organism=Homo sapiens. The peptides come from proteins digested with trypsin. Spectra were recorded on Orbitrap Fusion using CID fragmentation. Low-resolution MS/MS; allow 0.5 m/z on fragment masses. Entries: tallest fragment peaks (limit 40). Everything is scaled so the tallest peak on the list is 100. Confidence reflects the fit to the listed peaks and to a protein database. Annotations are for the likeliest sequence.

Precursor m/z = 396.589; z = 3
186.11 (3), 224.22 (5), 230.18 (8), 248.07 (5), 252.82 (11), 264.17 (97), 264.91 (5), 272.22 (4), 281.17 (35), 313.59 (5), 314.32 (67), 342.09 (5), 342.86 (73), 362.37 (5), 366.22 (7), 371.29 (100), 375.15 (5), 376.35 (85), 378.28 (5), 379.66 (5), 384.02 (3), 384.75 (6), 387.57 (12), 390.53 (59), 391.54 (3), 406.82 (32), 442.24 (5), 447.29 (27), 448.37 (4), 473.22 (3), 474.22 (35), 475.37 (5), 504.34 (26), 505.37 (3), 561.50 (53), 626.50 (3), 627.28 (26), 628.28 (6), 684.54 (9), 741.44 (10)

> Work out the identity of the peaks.
y1 +K(tmt) 376.35
y2 +A 447.29
y2++ 224.22
y3 +G 504.34
y3++ 252.82
y4 +G 561.50
y4++ 281.17
y5++ +K(ac) 366.22
b4 627.28
b4++ 314.32
b5 +G 684.54
b5++ 342.86
b6 +G 741.44
b6++ 371.29
b7++ +A 406.82
parent-H2O+++ 390.53
y2 13C 448.37
y3 13C 505.37
b4 13C 628.28

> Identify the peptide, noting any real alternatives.
(tmt)-GLGK(ac)GGAK(tmt) (99%)

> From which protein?
Histone H4 (H4C1, P62805), residues 10 to 17 (not unique: other genes encoding it, 1).

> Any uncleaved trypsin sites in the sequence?
None.

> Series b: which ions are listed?
b4, b5, b6 and b7.